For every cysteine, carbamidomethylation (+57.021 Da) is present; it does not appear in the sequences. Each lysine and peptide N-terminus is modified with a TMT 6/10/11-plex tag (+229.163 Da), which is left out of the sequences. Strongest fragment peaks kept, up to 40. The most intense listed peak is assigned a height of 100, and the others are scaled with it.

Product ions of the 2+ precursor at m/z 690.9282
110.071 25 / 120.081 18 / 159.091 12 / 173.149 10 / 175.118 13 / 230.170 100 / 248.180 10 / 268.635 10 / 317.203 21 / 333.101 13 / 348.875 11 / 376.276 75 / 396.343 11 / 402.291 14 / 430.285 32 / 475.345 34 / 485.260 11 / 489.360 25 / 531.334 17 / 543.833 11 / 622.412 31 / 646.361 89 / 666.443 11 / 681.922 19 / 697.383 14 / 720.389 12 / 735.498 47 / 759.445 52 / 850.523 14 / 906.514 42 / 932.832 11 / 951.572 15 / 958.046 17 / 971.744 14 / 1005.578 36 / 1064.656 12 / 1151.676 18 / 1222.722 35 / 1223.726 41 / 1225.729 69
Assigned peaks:
376.276 y1
475.345 y2
622.412 y3
735.498 y4
850.523 y5
951.572 y6
1064.656 y7
317.203 b1
430.285 b2
531.334 b3
646.361 b4
759.445 b5
906.514 b6
1005.578 b7
402.291 a2
681.922 precursor-H2O++
120.081 imm. F
230.170 intact tag
Possible peptides:
- SLTDLFVK [99%]
Modifications: only the fixed ones; Chemical formula: C59[13C]8H111N11[15N]2O17; Error: -0.8 ppm; Share of listed intensity explained: 62%; Bond coverage: 7 of 7; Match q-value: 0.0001; Protein: tRNA nucleotidyl transferase 1 (TRNT1, A0ABI7W1L8); Position in protein: 47-54; Protein's organism: Felis catus; Measured neutral mass: 1379.842 Da; Order taken from the database: none

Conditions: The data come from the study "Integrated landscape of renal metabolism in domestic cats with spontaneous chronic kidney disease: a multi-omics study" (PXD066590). The sample was prepared from Felis catus. Sample conditions: material: kidney medulla. The digesting enzyme was trypsin. The spectra were recorded on Orbitrap Fusion Lumos.